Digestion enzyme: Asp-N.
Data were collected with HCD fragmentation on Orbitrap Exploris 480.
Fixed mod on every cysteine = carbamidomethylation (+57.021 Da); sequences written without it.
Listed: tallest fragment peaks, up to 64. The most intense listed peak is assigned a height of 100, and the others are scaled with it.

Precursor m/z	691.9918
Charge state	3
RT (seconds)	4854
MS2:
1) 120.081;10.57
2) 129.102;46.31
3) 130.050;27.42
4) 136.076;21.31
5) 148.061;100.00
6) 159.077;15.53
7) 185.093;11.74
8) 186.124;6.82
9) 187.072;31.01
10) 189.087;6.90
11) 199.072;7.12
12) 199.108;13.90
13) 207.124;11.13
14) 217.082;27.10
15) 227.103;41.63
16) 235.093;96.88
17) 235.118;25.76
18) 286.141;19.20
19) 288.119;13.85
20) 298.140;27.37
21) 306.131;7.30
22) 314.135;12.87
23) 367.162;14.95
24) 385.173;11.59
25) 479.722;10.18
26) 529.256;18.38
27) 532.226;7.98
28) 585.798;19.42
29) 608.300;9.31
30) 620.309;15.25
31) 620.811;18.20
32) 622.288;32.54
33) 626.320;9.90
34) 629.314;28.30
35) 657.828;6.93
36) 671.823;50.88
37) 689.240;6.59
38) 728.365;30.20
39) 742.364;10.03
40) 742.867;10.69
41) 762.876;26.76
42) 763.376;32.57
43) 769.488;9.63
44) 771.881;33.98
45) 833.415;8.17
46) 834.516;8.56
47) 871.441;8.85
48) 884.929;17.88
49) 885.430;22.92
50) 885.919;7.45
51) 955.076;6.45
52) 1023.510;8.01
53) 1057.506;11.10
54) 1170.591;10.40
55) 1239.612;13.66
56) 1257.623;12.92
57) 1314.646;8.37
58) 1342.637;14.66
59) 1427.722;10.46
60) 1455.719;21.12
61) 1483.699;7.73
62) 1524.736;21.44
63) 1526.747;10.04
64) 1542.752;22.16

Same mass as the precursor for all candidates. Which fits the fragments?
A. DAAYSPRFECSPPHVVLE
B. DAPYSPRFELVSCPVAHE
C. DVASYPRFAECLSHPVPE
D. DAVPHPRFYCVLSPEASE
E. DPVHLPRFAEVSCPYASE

Candidate D: DAVPHPRFYCVLSPEASE. Matching b and y ions: 2 for A, 2 for B, 2 for C, 14 for D and 4 for E.

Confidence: very strong
Marked peaks:
y1	148.061
y2	235.093
b11²⁺	671.823
internal PE	227.103
b13²⁺	771.881
b13-H2O²⁺ iso1	763.376
b10²⁺	622.288
b2	187.072
b12²⁺	728.365
y1-H2O	130.050
internal PEA	298.140
y2-H2O	217.082
b13-H2O²⁺	762.876
internal PH	235.118
b15²⁺ iso1	885.430
b13	1542.752
b13-H2O	1524.736
imm Y	136.076
b12	1455.719
b3	286.141
b15²⁺	884.929
a2	159.077
b11	1342.637
internal PE-CO	199.108
y3-H2O	288.119
internal SPE	314.135
internal SP	185.093
internal SPEA	385.173
internal PH-CO	207.124
imm F	120.081
a12	1427.722
a11	1314.646
y5	532.226
y15-H2O²⁺	885.919
y3	306.131